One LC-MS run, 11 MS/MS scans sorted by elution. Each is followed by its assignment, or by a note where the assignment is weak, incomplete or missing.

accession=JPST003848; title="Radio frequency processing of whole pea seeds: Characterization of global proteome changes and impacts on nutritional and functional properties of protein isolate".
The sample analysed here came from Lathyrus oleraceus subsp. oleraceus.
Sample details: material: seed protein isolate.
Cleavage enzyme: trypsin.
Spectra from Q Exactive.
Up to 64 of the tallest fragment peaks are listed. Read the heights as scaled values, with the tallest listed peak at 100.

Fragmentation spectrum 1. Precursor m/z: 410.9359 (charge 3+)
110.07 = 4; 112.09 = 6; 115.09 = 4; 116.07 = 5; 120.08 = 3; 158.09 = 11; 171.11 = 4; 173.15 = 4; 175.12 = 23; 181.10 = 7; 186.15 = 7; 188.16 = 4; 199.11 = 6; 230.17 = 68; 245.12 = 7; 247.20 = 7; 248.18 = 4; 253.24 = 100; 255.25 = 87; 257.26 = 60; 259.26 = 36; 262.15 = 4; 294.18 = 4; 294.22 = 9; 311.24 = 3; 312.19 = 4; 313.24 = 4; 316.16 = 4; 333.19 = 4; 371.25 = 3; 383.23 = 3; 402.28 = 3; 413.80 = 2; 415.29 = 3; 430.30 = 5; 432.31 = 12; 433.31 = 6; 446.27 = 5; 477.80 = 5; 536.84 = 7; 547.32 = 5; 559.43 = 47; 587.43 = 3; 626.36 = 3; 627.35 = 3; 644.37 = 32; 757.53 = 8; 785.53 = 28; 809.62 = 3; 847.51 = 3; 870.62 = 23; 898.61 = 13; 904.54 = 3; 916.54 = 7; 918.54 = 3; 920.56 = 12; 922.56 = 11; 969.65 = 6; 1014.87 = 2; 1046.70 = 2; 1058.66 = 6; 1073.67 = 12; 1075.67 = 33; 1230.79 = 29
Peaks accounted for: [(175.12, "y1"), (262.15, "y2"), (294.18, "y5²⁺"), (644.37, "y6"), (587.43, "b1"), (294.22, "b1²⁺"), (757.53, "b3"), (969.65, "b5"), (158.09, "y1-NH3"), (245.12, "y2-NH3"), (626.36, "y6-H2O"), (627.35, "y6-NH3"), (559.43, "a1"), (1230.79, "p"), (112.09, "immonium R-NH3"), (230.17, "tag ion")]
Suggested sequence: (+229.16)-K(+229.16)GLP(+15.99)VSR
Probability correct: 65%
Other candidates: other (prob. 35%)
Neutral mass: 1229.786 Da

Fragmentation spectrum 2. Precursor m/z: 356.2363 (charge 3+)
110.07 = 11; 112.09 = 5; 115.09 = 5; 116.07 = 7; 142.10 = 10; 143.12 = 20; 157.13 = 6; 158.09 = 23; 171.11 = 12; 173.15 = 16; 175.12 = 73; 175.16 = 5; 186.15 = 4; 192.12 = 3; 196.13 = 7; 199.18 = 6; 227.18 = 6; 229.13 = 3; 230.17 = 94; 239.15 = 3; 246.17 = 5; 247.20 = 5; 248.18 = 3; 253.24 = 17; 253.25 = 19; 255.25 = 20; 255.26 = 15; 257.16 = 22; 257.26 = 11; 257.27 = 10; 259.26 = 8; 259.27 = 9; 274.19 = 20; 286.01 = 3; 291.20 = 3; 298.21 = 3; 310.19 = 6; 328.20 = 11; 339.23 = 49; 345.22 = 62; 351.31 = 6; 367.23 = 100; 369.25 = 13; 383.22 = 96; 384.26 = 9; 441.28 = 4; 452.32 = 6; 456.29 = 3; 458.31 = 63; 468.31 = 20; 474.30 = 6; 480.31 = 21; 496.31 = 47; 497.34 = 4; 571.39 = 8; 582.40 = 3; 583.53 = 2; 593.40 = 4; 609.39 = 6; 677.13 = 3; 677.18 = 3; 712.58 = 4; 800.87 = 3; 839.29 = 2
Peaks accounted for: [(175.12, "y1"), (274.19, "y2"), (345.22, "y3"), (458.31, "y4"), (571.39, "y5"), (383.22, "b1"), (192.12, "b1²⁺"), (496.31, "b2"), (609.39, "b3"), (158.09, "y1-NH3"), (257.16, "y2-NH3"), (328.20, "y3-NH3"), (441.28, "y4-NH3"), (468.31, "a2"), (143.12, "int AV-CO"), (171.11, "int AV"), (199.18, "int LL-CO"), (227.18, "int LL"), (298.21, "int LLA"), (110.07, "immonium H"), (112.09, "immonium R-NH3"), (230.17, "tag ion")]
Suggested sequence: (+229.16)-H(+15.99)LLLAVR
Probability correct: 90%
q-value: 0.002
Neutral mass: 1065.687 Da

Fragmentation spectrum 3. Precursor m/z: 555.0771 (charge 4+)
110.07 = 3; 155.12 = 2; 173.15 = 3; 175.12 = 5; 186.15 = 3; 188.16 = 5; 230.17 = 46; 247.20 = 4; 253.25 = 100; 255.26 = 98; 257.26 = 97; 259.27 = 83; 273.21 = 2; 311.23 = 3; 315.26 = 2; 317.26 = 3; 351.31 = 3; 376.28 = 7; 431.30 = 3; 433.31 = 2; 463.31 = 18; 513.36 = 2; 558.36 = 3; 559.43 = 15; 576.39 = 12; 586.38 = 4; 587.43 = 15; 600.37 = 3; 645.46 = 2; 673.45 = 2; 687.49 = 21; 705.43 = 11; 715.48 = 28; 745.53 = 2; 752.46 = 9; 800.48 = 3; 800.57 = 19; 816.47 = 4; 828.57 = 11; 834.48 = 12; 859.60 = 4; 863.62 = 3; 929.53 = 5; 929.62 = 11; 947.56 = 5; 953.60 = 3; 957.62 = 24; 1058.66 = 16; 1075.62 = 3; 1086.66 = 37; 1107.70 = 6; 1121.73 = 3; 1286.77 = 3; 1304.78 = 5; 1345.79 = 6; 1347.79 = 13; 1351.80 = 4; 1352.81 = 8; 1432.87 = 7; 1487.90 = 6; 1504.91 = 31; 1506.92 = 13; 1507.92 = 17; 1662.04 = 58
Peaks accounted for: no ion series assigned
Suggested sequence: unidentified
Neutral mass: 2216.279 Da

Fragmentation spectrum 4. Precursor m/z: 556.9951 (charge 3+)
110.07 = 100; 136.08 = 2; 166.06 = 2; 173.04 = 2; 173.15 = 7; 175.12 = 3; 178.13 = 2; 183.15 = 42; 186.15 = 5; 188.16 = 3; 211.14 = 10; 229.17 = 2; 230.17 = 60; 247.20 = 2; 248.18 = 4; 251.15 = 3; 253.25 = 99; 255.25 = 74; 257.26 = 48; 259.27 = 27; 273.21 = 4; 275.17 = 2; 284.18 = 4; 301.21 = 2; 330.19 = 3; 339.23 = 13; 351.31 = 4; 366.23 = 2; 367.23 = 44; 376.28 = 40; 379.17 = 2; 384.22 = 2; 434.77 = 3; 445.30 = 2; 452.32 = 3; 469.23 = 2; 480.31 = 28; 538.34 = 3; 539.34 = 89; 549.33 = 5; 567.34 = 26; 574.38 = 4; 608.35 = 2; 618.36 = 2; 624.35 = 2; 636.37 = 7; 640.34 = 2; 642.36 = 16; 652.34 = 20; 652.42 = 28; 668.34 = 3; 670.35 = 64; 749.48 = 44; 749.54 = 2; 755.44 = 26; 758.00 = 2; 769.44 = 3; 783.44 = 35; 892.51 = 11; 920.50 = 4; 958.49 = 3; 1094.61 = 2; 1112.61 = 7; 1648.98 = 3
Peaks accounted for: [(376.28, "y1"), (539.34, "y2"), (652.42, "y3"), (749.48, "y4"), (367.23, "b1"), (480.31, "b2"), (567.34, "b3"), (284.18, "b3²⁺"), (670.35, "b4"), (783.44, "b5"), (920.50, "b6"), (549.33, "b3-H2O"), (275.17, "b3-H2O²⁺"), (652.34, "b4-H2O"), (339.23, "a1"), (452.32, "a2"), (642.36, "a4"), (755.44, "a5"), (892.51, "a6"), (183.15, "int PI-CO"), (211.14, "int PI"), (251.15, "int LH"), (110.07, "immonium H"), (136.08, "immonium Y"), (230.17, "tag ion")]
Suggested sequence: [+229.1629]-HLSCLHPIYK[+229.1629]
Probability correct: 90%
Neutral mass: 1667.963 Da

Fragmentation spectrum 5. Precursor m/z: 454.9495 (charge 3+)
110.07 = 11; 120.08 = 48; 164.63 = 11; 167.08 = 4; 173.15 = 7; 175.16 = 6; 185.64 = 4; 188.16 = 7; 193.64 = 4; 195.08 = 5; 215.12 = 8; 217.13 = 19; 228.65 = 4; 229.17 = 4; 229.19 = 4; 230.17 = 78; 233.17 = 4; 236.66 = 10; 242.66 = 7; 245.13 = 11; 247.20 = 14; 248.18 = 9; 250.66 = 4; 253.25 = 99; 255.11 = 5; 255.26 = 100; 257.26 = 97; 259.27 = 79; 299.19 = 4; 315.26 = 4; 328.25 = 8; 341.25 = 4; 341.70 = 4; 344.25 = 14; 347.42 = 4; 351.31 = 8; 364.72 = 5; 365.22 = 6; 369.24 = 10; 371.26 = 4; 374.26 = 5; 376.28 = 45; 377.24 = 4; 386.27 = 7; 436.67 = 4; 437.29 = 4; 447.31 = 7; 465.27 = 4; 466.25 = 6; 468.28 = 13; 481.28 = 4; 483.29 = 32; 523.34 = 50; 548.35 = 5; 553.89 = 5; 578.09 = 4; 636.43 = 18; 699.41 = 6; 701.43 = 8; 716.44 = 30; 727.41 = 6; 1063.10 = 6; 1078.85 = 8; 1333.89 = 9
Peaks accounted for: no ion series assigned
Suggested sequence: unknown
Neutral mass: 1361.827 Da

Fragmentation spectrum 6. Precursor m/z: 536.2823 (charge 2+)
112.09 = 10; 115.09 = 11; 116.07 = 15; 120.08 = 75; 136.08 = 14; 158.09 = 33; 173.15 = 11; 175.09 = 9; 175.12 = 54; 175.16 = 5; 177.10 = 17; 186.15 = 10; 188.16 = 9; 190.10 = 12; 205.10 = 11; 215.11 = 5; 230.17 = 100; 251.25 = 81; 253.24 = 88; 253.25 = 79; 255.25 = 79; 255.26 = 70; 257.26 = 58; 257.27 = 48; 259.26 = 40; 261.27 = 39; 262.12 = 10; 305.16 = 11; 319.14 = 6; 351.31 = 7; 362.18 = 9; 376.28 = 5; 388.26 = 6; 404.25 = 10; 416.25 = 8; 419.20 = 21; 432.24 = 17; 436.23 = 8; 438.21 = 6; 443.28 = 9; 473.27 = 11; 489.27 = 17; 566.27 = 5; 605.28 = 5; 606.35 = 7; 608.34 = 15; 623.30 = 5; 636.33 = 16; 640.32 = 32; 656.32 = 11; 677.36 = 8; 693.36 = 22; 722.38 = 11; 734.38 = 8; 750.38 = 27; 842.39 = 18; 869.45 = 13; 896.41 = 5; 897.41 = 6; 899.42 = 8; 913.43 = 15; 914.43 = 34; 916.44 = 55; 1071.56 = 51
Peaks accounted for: [(175.12, "y1"), (436.23, "y4"), (640.32, "y6"), (432.24, "b1"), (489.27, "b2"), (636.33, "b3"), (693.36, "b4"), (750.38, "b5"), (158.09, "y1-NH3"), (305.16, "y2-NH3"), (362.18, "y3-NH3"), (419.20, "y4-NH3"), (566.27, "y5-NH3"), (623.30, "y6-NH3"), (404.25, "a1"), (608.34, "a3"), (722.38, "a5"), (1071.56, "p"), (262.12, "int GFG"), (319.14, "int GFGG"), (112.09, "immonium R-NH3"), (120.08, "immonium F"), (230.17, "tag ion")]
Suggested sequence: (+229.16)-W(+15.99)GFGGFR
Probability correct: 75%
Other candidates: other (prob. 25%)
Neutral mass: 1070.550 Da

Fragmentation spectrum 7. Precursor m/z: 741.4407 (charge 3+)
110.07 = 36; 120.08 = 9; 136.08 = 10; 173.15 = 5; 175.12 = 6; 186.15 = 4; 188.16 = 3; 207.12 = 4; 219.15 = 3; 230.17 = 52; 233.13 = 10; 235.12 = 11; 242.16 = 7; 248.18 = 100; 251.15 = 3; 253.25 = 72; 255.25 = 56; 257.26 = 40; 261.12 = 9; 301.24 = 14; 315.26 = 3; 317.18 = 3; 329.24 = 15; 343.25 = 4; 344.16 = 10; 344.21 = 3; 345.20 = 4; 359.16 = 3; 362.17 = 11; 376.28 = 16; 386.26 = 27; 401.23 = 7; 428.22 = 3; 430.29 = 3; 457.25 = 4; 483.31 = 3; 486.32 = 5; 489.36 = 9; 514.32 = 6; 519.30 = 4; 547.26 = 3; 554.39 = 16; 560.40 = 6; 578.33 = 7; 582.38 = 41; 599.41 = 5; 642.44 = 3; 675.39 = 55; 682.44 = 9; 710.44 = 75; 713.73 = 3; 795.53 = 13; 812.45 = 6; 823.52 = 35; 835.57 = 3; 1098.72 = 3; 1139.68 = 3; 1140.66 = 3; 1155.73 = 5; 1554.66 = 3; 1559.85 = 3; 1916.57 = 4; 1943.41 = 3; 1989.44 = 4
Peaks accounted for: [(376.28, "y1"), (578.33, "y3"), (675.39, "y4"), (812.45, "y5"), (329.24, "b1"), (386.26, "b2"), (483.31, "b3"), (582.38, "b4"), (710.44, "b5"), (823.52, "b6"), (301.24, "a1"), (554.39, "a4"), (682.44, "a5"), (795.53, "a6"), (344.16, "int PYT-H2O"), (362.17, "int PYT"), (110.07, "immonium H"), (136.08, "immonium Y"), (230.17, "tag ion")]
Suggested sequence: (+229.16)-VGPVQLPYTLLHPS(+27.99)SK(+229.16)
Probability correct: 45%
Other candidates: (+229.16)-VGPVQLPYTLLHPSS(+27.99)K(+229.16) (prob. 40%)
Too few site-determining ions to place the modification firmly.
Neutral mass: 2221.300 Da

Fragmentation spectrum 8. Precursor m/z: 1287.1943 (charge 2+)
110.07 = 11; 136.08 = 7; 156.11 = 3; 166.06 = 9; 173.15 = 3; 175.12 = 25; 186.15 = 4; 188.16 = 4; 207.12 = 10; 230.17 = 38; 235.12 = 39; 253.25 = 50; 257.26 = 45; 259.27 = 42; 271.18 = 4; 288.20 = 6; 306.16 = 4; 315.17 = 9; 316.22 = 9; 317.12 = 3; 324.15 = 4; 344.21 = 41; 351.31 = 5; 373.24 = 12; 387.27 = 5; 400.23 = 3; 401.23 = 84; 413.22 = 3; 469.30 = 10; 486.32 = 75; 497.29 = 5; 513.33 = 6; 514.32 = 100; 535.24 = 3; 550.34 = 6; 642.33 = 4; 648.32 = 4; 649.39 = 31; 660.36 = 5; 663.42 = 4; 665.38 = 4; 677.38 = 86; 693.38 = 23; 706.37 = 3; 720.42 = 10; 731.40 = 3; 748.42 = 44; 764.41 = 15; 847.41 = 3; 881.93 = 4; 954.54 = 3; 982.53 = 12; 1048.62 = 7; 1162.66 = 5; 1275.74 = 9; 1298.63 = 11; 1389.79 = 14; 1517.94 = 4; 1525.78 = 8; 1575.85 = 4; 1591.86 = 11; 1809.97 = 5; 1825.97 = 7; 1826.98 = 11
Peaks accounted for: [(175.12, "y1"), (288.20, "y2"), (387.27, "y3"), (550.34, "y4"), (663.42, "y5"), (1048.62, "y9"), (1162.66, "y10"), (1275.74, "y11"), (1389.79, "y12"), (1591.86, "y13"), (1825.97, "y15"), (344.21, "b1"), (401.23, "b2"), (514.32, "b3"), (677.38, "b4"), (748.42, "b5"), (982.53, "b7"), (706.37, "b10²⁺"), (1525.78, "b11"), (271.18, "y2-NH3"), (497.29, "b3-NH3"), (660.36, "b4-NH3"), (731.40, "b5-NH3"), (847.41, "b13-NH3²⁺"), (316.22, "a1"), (373.24, "a2"), (486.32, "a3"), (649.39, "a4"), (720.42, "a5"), (954.54, "a7"), (207.12, "int PH-CO"), (235.12, "int PH"), (306.16, "int APH"), (315.17, "int NSL"), (317.12, "int W(+15.99)N"), (413.22, "int NINA"), (110.07, "immonium H"), (136.08, "immonium Y"), (230.17, "tag ion"), (1826.98, "y15 13C")]
Suggested sequence: (+229.16)-NGIYAPHW(+15.99)NINANSLLYVIR
Probability correct: 75%
Other candidates: other (prob. 25%)
Neutral mass: 2572.374 Da

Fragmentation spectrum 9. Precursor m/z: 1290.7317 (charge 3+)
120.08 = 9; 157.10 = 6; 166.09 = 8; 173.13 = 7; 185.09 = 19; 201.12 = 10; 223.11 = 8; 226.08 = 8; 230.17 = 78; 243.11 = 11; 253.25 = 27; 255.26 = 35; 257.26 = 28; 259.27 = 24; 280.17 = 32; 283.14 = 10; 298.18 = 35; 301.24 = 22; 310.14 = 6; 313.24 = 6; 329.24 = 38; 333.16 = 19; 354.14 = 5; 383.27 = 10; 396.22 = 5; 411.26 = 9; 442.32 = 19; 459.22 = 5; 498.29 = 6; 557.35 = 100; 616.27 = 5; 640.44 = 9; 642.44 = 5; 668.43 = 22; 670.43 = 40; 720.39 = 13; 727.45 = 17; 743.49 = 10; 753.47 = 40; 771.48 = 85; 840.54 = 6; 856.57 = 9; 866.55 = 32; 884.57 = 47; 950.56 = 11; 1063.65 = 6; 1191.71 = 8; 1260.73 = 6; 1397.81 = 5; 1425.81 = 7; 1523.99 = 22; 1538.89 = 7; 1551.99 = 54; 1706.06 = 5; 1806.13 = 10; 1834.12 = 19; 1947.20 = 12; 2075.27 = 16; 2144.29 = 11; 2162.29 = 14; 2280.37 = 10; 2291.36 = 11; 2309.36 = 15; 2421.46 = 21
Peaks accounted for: [(166.09, "y1"), (223.11, "y2"), (310.14, "y3"), (720.39, "y7"), (329.24, "b1"), (442.32, "b2"), (557.35, "b3"), (670.43, "b4"), (771.48, "b5"), (884.57, "b6"), (1551.99, "b10"), (1706.06, "b12"), (1834.12, "b13"), (1947.20, "b14"), (2075.27, "b15"), (2162.29, "b16"), (2309.36, "b17"), (753.47, "b5-H2O"), (866.55, "b6-H2O"), (2144.29, "b16-H2O"), (2291.36, "b17-H2O"), (301.24, "a1"), (642.44, "a4"), (743.49, "a5"), (856.57, "a6"), (1523.99, "a10"), (1806.13, "a13"), (157.10, "int PS-CO"), (173.13, "int LS-CO"), (185.09, "int PS"), (201.12, "int LS"), (243.11, "int QN"), (280.17, "int PSL-H2O"), (283.14, "int PGQ"), (298.18, "int PSL"), (396.22, "int PGQL"), (411.26, "int TIPV"), (498.29, "int PSLLS"), (668.43, "int PVNK(+229.16)"), (120.08, "immonium F"), (230.17, "tag ion")]
Suggested sequence: (+229.16)-VLDLTIPVNK(+229.16)PGQLQSFLLSGTQNQPSLLSGF
Probability correct: 99%
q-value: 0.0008
Neutral mass: 3869.173 Da

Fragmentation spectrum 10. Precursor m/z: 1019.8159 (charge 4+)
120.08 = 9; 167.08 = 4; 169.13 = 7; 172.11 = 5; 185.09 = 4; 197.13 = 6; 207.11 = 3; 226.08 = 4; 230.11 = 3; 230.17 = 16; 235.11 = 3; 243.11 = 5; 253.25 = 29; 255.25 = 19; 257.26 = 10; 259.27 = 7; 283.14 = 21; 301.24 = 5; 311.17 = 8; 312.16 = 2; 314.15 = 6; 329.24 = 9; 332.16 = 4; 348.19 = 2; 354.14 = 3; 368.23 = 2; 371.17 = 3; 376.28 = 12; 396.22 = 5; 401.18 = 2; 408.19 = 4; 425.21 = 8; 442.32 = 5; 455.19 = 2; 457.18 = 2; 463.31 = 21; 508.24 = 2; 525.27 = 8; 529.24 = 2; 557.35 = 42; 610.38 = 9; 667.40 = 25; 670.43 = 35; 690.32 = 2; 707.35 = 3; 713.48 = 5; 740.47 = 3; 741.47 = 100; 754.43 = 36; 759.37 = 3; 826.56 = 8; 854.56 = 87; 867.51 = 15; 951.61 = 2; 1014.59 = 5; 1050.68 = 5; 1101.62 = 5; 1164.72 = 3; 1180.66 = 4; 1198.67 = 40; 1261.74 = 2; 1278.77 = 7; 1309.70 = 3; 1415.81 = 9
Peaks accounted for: [(329.24, "b1"), (442.32, "b2"), (557.35, "b3"), (670.43, "b4"), (741.47, "b5"), (854.56, "b6"), (951.61, "b7"), (1050.68, "b8"), (1164.72, "b9"), (235.11, "y2-H2O"), (301.24, "a1"), (713.48, "a5"), (826.56, "a6"), (169.13, "int PV-CO"), (197.13, "int PV"), (243.11, "int NQ"), (283.14, "int PGQ"), (311.17, "int PVN"), (348.19, "int SFL"), (371.17, "int NQQ"), (396.22, "int PGQL"), (120.08, "immonium F"), (230.17, "tag ion")]
Suggested sequence: (+229.16)-VLDLAIPVNRPGQLQSFLLSGNK(+229.16)NQQNYLSGFS
Probability correct: 90%
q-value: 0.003
Neutral mass: 4075.234 Da

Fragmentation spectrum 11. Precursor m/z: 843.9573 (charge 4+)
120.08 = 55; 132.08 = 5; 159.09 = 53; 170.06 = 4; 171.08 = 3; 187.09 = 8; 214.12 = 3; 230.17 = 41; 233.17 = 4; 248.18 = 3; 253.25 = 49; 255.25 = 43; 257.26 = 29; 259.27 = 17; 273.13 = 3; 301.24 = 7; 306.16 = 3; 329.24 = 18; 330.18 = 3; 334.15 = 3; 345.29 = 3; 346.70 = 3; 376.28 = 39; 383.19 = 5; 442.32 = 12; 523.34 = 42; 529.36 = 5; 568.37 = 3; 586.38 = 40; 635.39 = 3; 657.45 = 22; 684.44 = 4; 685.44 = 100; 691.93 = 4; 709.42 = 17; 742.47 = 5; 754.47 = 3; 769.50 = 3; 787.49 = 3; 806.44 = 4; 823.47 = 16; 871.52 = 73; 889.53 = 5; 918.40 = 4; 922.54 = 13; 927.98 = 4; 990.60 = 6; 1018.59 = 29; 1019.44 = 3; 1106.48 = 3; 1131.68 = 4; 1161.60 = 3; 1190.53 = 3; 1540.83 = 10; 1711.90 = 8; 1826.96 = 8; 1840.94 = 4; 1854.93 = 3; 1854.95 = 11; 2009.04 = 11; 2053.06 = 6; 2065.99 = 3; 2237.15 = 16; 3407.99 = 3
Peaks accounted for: [(376.28, "y1"), (523.34, "y2"), (709.42, "y3"), (823.47, "y4"), (922.54, "y5"), (1840.94, "y14"), (329.24, "b1"), (442.32, "b2"), (529.36, "b3"), (586.38, "b4"), (685.44, "b5"), (871.52, "b6"), (1018.59, "b7"), (1131.68, "b8"), (1854.95, "b16"), (2009.04, "b18"), (2237.15, "b20"), (346.70, "y3-NH3²⁺"), (806.44, "y4-NH3"), (568.37, "b4-H2O"), (301.24, "a1"), (657.45, "a5"), (990.60, "a7"), (1826.96, "a16"), (214.12, "int VN"), (306.16, "int WF-CO"), (334.15, "int WF"), (383.19, "int PGID"), (120.08, "immonium F"), (159.09, "immonium W"), (230.17, "tag ion")]
Suggested sequence: (+229.16)-VLSGVWFLSTGGVEGNPGIDTIVNWFK(+229.16) plus a sodium ion in place of a proton (+21.982 Da), site not determined
Probability correct: 90%
Neutral mass: 3371.800 Da